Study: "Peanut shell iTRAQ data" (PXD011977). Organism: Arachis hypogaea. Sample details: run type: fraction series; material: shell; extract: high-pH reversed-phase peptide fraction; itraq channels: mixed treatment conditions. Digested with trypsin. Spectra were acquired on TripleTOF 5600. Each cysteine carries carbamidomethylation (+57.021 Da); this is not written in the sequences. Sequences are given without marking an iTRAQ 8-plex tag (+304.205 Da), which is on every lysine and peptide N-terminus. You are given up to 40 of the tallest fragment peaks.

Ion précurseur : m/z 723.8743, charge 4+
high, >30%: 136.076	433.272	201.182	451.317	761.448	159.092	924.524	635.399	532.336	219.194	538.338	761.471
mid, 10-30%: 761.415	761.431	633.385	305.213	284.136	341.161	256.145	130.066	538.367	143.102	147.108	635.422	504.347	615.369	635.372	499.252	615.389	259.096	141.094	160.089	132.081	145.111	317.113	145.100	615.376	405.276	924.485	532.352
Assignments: y1 +K 451.32 | y3 +PS 635.40 | b1 +Q 433.27 | b2 +V 532.34 | b3 +T 633.39 | b4 +Q 761.45 | b5 +Y 924.52 | b3-H2O 615.38 | a1 405.28 | a2 504.35 | PW-CO internal 256.15 | PW internal 284.14 | PWG internal 341.16 | immonium Y 136.08 | immonium W 159.09 | intact tag 305.21
Peptide candidates:
- QVTQYISNDPWGWYQSPSK (prob. 0.90)
Elemental formula: C119[13C]14H194N32[15N]2O38; Calculated mass: 2891.4704 Da; Precursor error: -0.8 ppm; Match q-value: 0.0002; Measured neutral mass: 2891.468 Da; Residues whose order the peaks leave open: I6-S16, P17-S18